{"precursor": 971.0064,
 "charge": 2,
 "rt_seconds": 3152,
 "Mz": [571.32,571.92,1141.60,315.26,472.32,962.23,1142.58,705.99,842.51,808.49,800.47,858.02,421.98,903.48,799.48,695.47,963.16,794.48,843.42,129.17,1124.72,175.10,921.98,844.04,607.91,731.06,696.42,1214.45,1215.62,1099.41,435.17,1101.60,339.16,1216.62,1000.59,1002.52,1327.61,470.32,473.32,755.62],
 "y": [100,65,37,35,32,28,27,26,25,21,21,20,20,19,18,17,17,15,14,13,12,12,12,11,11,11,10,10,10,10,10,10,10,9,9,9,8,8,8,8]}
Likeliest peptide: GLSVLGASDPSDVRDSPLR
Match confidence: probable
Lower-ranked matches: none close
Modifications: none; Molecular formula: C81H137N25O30; Calculated mass: 1939.9963 Da; From protein: Pleckstrin homology domain containing, family A member 5 (Plekha5, E9Q6H8); Protein positions: 1088-1106
Matched peaks:
mz,ion
571.32,y10 2+
1141.60,y10
472.32,y4
962.23,precursor-H2O 2+
1142.58,y10 13C
842.51,y7
800.47,b9
843.42,y7 13C
175.10,y1
1099.41,b12
339.16,b4-H2O
470.32,b5
473.32,y4 13C

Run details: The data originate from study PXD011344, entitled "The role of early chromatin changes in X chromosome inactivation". This sample is of Mus musculus origin. Nuclear extracts, anti-FLAG M2 magnetic bead IP, on-bead trypsin/LysC digestion, C18 StageTip desalting; nano-LC on 50 cm C18 column, 100 min gradient, Orbitrap Fusion with HCD fragmentation and ion trap MS2; label-free quantification. Proteolysis was carried out with trypsin. Instrument: Orbitrap Fusion, HCD. Fragment tolerance: 0.5 m/z.